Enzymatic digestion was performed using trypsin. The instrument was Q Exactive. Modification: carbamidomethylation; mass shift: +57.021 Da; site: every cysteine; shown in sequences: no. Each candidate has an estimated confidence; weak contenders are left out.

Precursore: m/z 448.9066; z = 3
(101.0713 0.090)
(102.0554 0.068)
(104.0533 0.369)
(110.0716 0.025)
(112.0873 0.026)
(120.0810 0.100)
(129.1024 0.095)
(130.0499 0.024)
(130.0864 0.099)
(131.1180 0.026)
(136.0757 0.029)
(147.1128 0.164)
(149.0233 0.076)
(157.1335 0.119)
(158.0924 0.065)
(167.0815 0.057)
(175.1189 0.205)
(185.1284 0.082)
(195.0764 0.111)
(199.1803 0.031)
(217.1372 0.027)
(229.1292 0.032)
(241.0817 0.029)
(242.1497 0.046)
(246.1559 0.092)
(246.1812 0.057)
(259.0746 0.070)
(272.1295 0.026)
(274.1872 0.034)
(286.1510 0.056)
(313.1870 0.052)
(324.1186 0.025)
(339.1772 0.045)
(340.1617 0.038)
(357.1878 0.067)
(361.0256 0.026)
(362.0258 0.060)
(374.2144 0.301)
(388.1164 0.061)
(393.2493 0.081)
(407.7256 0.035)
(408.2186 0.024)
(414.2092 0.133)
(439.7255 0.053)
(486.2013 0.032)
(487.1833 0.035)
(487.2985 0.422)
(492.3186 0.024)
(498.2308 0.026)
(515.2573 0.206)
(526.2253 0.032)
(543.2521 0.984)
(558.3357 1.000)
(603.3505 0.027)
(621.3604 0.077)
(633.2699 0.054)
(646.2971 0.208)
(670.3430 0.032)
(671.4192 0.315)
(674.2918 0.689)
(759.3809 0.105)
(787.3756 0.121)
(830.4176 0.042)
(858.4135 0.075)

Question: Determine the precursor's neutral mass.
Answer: 1343.698 Da, the result of (m/z minus 1.00728) times 3.

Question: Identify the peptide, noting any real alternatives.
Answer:
#1 REQEMIALQAR (99%)

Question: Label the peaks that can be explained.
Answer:
ion	m/z
Q immonium	101.0713
E immonium	102.0554
M immonium	104.0533
R-NH3 immonium	112.0873
internal-IA-CO	157.1335
y1-NH3	158.0924
y1	175.1189
internal-IA	185.1284
y2-NH3	229.1292
internal-LQ	242.1497
y2	246.1559
b4^2	272.1295
b2	286.1510
internal-ALQ	313.1870
y3-NH3	357.1878
y3	374.2144
b3	414.2092
y4	487.2985
a4	515.2573
b4-NH3	526.2253
b4	543.2521
y5	558.3357
a5	646.2971
y6	671.4192
b5	674.2918
a6	759.3809
b6	787.3756
a7	830.4176
b7	858.4135

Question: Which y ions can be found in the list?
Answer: y1, y2, y3, y4, y5 and y6.

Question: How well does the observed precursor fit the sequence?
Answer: Expected m/z 448.9066; deviation 0.0 ppm.

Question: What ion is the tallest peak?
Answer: It is y5 at m/z 558.3357: the last 5 residues (ALQAR), charge 1+.